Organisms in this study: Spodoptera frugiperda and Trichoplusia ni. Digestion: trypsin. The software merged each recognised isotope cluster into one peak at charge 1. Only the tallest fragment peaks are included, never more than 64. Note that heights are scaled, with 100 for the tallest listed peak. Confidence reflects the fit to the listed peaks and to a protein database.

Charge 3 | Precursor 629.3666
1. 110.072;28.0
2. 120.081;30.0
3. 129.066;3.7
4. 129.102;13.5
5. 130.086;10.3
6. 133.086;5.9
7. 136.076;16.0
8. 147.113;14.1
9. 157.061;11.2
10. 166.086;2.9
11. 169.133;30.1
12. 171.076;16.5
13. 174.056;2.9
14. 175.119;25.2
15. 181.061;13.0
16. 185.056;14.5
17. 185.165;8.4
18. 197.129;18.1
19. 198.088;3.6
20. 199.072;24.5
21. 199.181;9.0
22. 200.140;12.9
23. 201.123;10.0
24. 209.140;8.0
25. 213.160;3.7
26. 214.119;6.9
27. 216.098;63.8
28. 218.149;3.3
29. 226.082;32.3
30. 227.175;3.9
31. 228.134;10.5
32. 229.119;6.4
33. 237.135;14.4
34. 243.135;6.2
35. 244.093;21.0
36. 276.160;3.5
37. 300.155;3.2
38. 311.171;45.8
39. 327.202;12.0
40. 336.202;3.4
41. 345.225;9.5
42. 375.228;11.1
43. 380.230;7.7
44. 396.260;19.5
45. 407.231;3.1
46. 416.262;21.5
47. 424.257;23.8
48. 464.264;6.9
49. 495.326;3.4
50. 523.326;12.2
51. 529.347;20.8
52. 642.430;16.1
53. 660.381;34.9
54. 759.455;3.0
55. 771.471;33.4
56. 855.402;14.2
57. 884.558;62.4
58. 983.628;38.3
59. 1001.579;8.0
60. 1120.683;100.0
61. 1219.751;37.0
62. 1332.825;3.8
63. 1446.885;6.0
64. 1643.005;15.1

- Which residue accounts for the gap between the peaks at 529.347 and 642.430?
  Spacing 113.083 -> leucine or isoleucine (L/I), residue mass 113.084.

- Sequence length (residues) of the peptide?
  The peptide is 17 residues long.

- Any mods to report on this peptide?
  No modification to report.

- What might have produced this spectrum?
  NEPVNIVHVLEILAAVR
Confidence: 99%

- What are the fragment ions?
  * 110.072 = imm(H)
* 169.133 = int(PV-CO)
* 175.119 = y1
* 185.165 = int(IV-CO)
* 197.129 = int(PV)
* 199.181 = int(IL-CO)
* 200.140 = int(NI-CO)
* 209.140 = int(VH-CO)
* 213.160 = int(IV)
* 214.119 = int(VN)
* 216.098 = a2
* 226.082 = b2-H2O
* 227.175 = int(IL)
* 228.134 = int(NI)
* 237.135 = int(VH)
* 243.135 = int(LE)
* 244.093 = b2
* 311.171 = int(PVN)
* 327.202 = int(VNI)
* 336.202 = int(VHV)
* 345.225 = y3
* 416.262 = y4
* 424.257 = int(PVNI)
* 464.264 = int(NIVH)
* 523.326 = int(PVNIV)
* 529.347 = y5
* 642.430 = y6
* 660.381 = int(PVNIVH)
* 771.471 = y7
* 884.558 = y8
* 983.628 = y9
* 1120.683 = y10
* 1219.751 = y11
* 1332.825 = y12
* 1446.885 = y13
* 1643.005 = y15

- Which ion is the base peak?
  The peak at m/z 1120.683 belongs to y10, i.e. the last 10 residues (HVLEILAAVR), charge 1+.